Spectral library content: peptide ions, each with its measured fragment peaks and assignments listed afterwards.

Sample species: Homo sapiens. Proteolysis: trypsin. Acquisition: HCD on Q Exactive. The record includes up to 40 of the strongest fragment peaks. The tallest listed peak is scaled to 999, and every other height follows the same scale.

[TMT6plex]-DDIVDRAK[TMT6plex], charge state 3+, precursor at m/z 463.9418
132.081 171; 159.092 268; 170.060 199; 175.119 121; 230.170 494 "whole tag"; 248.181 125; 255.108 62; 267.108 80
293.698 102 "y3-17(2+)"; 302.211 534 "y3(2+)"; 345.197 154 "b1"; 361.025 92; 376.276 316 "y1"; 388.239 76; 409.219 130; 447.313 390 "y2"
449.296 64; 460.224 999 "b2"; 465.800 316 "y6(2+)"; 472.256 112 "b6(2+)"; 480.258 173; 516.780 241; 523.315 198 "y7(2+)"; 573.307 420 "b3"
580.826 83; 586.387 113 "y3-17"; 607.834 72; 608.333 121; 616.344 87; 616.846 354; 618.350 345; 672.377 139 "b4"
701.416 234 "y4-17"; 773.467 83; 787.404 295 "b5"; 800.482 89 "y5-17"; 1075.558 103; 1077.565 68; 1079.573 67; 1081.573 70
Assignment confidence: 0.99

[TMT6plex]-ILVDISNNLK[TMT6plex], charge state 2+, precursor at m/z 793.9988
143.118 62; 147.113 71; 159.113 484; 171.113 101; 173.150 56; 186.153 75; 187.108 232; 230.170 999 "whole tag"
231.098 85; 248.161 144; 272.124 58; 286.140 213; 315.260 322 "a1"; 342.271 61; 343.255 532 "b1"; 376.276 308 "y1"
456.339 425 "b2"; 489.359 157 "y2"; 555.407 172 "b3"; 603.404 94 "y3"; 670.435 708 "b4"; 717.448 94 "y4"; 783.517 91 "b5"; 785.486 85 "parent-17(2+)"
804.479 213 "y5"; 870.554 82 "b6"; 917.563 285 "y6"; 1015.568 61 "y7-17"; 1032.588 192 "y7"; 1098.639 98 "b8"; 1131.656 134 "y8"; 1211.727 59 "b9"
1244.745 209 "y9"; 1309.676 85; 1357.832 53; 1414.850 85; 1428.868 69; 1429.864 87; 1431.876 278; 1638.845 67
Assignment confidence: 0.99